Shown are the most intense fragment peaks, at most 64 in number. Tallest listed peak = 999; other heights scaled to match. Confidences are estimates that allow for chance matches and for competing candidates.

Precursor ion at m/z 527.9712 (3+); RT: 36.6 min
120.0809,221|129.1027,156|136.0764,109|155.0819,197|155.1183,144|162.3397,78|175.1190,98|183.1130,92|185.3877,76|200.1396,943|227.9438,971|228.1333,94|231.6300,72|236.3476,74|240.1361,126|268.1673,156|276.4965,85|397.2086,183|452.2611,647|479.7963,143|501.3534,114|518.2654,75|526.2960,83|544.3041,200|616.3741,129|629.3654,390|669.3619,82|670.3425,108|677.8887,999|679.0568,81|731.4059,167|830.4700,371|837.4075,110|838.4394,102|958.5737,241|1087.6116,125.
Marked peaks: 677.8887 is y12++, 200.1396 is a2, 452.2611 is y12+++, 629.3654 is y11++, 830.4700 is y7, 958.5737 is y8, 544.3041 is y9++, 155.0819 is internal PG, 397.2086 is internal PGIE, 731.4059 is y6, 268.1673 is internal IPG, 479.7963 is y8++, 616.3741 is y5, 1087.6116 is y9, 501.3534 is y4, 175.1190 is y1, 228.1333 is b2, 669.3619 is y12-NH3++
Potential peptides:
#1 NIPGIEKVDDVVKR (high, 99%)
Chemical formula: C69H120N20O22
Calculated monoisotopic mass: 1580.8886 Da
Residues the ladder does not order: N1-I2, G4-I5, V11-K13

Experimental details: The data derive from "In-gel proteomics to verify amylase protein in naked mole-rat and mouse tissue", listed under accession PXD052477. The study covers Mus musculus and Heterocephalus glaber. Sample conditions: extract: in-gel tryptic digest. The digest was prepared with trypsin. Instrument: Orbitrap Exploris 480 (fragmentation by HCD).